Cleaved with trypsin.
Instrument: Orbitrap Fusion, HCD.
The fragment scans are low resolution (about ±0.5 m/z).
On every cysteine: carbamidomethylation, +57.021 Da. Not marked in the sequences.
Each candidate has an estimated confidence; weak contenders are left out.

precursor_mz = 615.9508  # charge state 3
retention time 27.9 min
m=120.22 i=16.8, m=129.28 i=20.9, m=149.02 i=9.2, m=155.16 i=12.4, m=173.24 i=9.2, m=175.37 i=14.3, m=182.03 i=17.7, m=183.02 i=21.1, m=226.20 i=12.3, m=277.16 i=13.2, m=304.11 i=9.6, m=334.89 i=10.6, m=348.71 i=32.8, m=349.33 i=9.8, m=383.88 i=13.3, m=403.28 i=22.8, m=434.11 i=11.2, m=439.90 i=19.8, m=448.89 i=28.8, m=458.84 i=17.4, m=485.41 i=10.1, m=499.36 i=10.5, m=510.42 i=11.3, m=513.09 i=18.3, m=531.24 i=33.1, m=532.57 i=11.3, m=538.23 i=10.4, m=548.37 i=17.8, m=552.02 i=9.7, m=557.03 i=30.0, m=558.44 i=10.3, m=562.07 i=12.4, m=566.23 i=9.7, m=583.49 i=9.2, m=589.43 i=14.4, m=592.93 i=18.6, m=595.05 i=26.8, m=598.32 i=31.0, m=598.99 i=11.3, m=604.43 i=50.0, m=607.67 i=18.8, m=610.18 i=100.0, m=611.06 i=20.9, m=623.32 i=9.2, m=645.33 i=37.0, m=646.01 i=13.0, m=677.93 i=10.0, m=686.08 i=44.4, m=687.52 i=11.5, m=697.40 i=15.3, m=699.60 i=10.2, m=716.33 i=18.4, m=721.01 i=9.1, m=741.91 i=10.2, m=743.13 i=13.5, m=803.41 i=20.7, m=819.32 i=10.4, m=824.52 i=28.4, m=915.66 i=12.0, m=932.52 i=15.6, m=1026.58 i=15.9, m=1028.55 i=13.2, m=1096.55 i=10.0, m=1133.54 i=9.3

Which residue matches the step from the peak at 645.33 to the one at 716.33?
Here the gap is 71.00, a match for alanine (A) with its residue mass of 71.04.

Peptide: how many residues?
16 residues in total.

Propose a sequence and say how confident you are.
1. QAFETHAEESANQVER 0.99

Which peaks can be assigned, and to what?
610.18 [prec-H2O+++], 686.08 [y12++], 645.33 [y5], 531.24 [y4], 557.03 [b10-H2O++], 448.89 [b8-H2O++], 403.28 [y3], 803.41 [y7], 716.33 [y6], 120.22 [imm. F], 932.52 [y8], 304.11 [y2]

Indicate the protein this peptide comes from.
Ferritin-like domain-containing protein (KEC54_20385, A0AAX3WBF3), residues 44 to 59; the same sequence is also encoded elsewhere (other genes: 2).

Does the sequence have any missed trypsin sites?
Zero missed sites.

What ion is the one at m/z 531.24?
The signal at m/z 531.24 is annotated y4: the last 4 residues (QVER), charge 1+.

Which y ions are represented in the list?
y2, y3, y4, y5, y6, y7, y8 and y12.